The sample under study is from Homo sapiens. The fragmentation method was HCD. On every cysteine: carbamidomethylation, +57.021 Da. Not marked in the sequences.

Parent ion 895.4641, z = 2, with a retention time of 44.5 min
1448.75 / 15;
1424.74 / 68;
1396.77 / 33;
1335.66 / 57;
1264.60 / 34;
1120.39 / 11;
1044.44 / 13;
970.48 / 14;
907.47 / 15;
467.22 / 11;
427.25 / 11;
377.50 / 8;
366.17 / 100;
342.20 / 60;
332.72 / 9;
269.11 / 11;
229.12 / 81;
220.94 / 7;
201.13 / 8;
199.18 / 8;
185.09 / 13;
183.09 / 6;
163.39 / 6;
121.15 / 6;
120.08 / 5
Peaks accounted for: 269.11 -> y2 +SY, 366.17 -> y3 +P, 467.22 -> y4 +T, 907.47 -> y8, 1264.60 -> y11 +NDQ, 229.12 -> b2 +VE, 342.20 -> b3 +I, 1424.74 -> b13, 201.13 -> a2, 1396.77 -> a13, 185.09 -> internal PS, 427.25 -> internal EIIA
Top candidate: VEIIANDQGNRITPSY
Probability: 90%
Mods: none
Elemental formula: C77H124N22O27
Calculated mass: 1788.9006 Da
Protein match: Endoplasmic reticulum chaperone BiP (HSPA5, P11021)
Residues: 50-65
Species: Homo sapiens